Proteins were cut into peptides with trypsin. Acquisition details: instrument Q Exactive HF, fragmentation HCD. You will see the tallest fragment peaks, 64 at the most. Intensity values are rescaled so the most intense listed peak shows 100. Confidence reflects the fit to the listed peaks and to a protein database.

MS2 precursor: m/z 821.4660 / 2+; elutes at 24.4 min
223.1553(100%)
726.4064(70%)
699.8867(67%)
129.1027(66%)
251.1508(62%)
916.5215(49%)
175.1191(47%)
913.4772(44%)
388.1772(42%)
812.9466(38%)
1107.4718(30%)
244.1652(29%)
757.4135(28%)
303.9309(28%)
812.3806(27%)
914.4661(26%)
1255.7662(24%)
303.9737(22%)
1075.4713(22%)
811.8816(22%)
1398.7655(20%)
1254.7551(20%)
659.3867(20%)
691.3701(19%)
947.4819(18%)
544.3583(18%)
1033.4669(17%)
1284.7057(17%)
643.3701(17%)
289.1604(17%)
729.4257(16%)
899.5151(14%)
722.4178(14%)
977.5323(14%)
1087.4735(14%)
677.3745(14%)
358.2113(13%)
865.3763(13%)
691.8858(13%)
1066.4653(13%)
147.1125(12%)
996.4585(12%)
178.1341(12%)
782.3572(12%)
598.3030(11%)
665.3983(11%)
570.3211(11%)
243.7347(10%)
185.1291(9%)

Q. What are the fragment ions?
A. {"y1 +K": 147.1125, "y2 +P": 244.1652, "y3 +N": 358.2113, "y6 +PPI": 665.3983, "y7 +G": 722.4178, "y9 +PP": 916.5215, "y12 +PIK": 1254.7551, "b3 +AC(cam)R": 388.1772, "b6 +PIK": 726.4064, "b9 +PPG": 977.5323, "b13": 1398.7655, "b13++": 699.8867, "y1-H2O": 129.1027, "b13-NH3++": 691.3701, "precursor-NH3++": 812.9466, "y12 iso1": 1255.7662}

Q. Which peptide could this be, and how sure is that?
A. AC(cam)RPIKPPGPPINPK (prob. 0.99)

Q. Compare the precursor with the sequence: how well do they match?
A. Taking 821.4665 as the calculated m/z, the error equals -0.6 ppm.

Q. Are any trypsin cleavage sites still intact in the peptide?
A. Zero missed sites.